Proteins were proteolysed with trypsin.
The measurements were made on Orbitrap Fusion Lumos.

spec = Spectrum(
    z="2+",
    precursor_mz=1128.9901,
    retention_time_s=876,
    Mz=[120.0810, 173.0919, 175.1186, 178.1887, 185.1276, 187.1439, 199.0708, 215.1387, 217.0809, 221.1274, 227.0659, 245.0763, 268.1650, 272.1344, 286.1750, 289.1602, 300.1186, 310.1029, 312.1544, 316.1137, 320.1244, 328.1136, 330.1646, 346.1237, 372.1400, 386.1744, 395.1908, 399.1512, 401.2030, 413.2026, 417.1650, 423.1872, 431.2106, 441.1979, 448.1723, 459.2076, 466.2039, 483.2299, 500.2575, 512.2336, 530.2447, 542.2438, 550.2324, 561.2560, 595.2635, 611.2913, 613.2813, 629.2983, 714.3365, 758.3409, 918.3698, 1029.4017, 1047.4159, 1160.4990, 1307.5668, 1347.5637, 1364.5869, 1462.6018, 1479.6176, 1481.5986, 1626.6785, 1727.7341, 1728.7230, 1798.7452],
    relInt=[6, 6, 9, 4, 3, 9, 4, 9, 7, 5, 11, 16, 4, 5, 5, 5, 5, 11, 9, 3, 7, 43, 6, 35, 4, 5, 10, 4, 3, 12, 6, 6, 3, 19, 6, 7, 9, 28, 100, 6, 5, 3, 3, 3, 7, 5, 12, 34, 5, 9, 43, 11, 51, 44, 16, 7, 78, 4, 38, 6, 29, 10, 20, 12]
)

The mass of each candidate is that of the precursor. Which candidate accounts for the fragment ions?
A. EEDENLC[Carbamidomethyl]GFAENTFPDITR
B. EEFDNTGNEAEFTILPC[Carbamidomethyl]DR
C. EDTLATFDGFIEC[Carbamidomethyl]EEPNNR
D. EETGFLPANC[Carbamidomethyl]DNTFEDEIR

Choice C, EDTLATFDGFIEC[Carbamidomethyl]EEPNNR.

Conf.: firm, 99%
Ions assigned: 500.26 is y4 | 1364.59 is y11 | 1047.42 is y8 | 1160.50 is y9 | 328.11 is b3-H2O | 918.37 is y7 | 1479.62 is y12 | 346.12 is b3 | 629.30 is y5 | 1626.68 is y13 | 483.23 is y4-NH3 | 1728.72 is y14 isotope | 441.20 is b4-H2O | 245.08 is b2 | 1307.57 is y10 | 613.28 is b6-H2O | 1029.40 is y8-H2O | 227.07 is b2-H2O | 1727.73 is y14 | 175.12 is y1 | 215.14 is internal TL | 312.15 is internal DTL-H2O | 758.34 is y6 | 187.14 is internal TL-CO | 1347.56 is y11-NH3 | 320.12 is internal FDG | 217.08 is a2 | 459.21 is b4 | 173.09 is internal AT | 512.23 is b5-H2O | 330.16 is internal DTL | 120.08 is imm F | 611.29 is y5-H2O | 289.16 is y2 | 286.18 is internal TLA | 272.13 is y2-NH3 | 386.17 is y3-NH3 | 530.24 is b5 | 268.17 is internal TLA-H2O | 550.23 is internal FIEC[Carbamidomethyl] | 431.21 is a4 | 401.20 is internal DTLA | 185.13 is internal LA